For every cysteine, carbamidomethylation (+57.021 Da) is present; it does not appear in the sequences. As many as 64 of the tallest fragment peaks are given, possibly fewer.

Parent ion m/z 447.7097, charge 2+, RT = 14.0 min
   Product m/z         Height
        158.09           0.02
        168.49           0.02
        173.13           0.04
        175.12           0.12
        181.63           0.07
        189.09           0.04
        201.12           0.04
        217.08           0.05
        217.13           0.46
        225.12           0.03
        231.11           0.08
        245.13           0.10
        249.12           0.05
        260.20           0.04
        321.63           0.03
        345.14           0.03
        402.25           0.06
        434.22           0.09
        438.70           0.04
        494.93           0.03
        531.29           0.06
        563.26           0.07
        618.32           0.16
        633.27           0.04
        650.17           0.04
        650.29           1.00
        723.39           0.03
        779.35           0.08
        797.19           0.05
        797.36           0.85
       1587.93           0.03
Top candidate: PFSEQMR
Estimated confidence: confident
Other possibilities: none in contention
Error: -1.9 ppm
Share of listed intensity explained: 76%
Organism: Saccharomyces cerevisiae
Residues whose order the peaks leave open: Q5-M6
Interpreted peaks:
m/z 158.09: y1-NH3
m/z 175.12: y1
m/z 189.09: internal SE-CO
m/z 217.08: internal SE
m/z 217.13: a2
m/z 245.13: b2
m/z 345.14: internal SEQ
m/z 434.22: y3
m/z 563.26: y4
m/z 650.29: y5
m/z 779.35: y6-H2O
m/z 797.36: y6

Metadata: The sample was obtained from Saccharomyces cerevisiae. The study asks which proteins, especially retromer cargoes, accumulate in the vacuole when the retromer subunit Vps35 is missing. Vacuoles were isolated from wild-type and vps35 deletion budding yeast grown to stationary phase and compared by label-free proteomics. Vacuole isolation from stationary-phase cells; digestion with the Preomics iST kit; label-free DDA on an Orbitrap Eclipse with FAIMS (-45/-65 V); Proteome Discoverer search against UniProt yeast, 1% FDR. The sample: strain: BY4741; material: isolated vacuoles; genotype: vps35 deletion; time: stationary phase. Proteins were digested with trypsin. Run on Orbitrap Eclipse, fragmented with HCD.